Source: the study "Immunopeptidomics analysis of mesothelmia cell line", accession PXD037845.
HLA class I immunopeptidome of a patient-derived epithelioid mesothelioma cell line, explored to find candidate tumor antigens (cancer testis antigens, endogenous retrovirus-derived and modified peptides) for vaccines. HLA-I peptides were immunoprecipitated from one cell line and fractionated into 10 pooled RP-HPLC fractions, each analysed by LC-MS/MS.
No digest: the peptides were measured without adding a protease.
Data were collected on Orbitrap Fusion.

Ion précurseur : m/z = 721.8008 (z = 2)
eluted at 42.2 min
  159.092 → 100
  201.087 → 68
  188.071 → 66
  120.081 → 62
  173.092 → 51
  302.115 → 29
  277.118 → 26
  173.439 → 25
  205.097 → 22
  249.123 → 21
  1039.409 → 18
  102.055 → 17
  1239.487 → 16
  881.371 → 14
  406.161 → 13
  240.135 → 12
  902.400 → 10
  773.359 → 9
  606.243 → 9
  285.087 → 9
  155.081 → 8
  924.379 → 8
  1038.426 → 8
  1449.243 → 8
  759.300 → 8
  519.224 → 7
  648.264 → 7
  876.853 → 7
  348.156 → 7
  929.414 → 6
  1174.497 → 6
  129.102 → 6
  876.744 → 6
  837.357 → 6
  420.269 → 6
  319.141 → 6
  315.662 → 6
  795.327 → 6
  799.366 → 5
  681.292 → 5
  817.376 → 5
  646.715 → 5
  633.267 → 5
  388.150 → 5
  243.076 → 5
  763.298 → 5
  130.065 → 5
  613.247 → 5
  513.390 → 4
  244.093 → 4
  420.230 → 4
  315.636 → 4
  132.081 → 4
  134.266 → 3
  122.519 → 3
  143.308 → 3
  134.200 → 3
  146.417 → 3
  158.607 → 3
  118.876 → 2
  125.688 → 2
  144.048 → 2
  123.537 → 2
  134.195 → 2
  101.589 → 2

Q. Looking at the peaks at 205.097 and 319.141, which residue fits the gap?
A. The match is asparagine (N): gap 114.044, residue mass 114.043.

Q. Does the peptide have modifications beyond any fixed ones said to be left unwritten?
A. Yes, modified as follows: oxidation on M7.

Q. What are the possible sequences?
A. AEFEEKM[Oxidation]NENW
Confidence in the match: near certain

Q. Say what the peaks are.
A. y1+ (205.097), y2+ (319.141), y6+ (837.357), b2+ (201.087), b3+ (348.156), b5+ (606.243), b7+ (881.371), y2-NH3+ (302.115), y6-CH4SO+ (773.359), y7-CH4SO+ (902.400), y9-NH3++ (613.247), b7-CH4SO+ (817.376), b10-CH4SO+ (1174.497), a2+ (173.092), internal NE (244.093), internal EF-CO (249.123), internal EF (277.118), internal EFE-H2O (388.150), internal EFE (406.161), internal EKM[Oxidation]N (519.224), imm E (102.055), imm F (120.081), imm W (159.092)

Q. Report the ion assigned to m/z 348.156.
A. m/z 348.156, ion b3+, the first 3 residues (AEF), charge 1+.

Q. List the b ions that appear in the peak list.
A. b2, b3, b5 and b7.

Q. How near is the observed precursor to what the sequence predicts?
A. Computed m/z 721.7983, giving +3.5 ppm error.

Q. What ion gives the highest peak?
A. m/z 159.092 is assigned as imm W, that is, the immonium ion of tryptophan.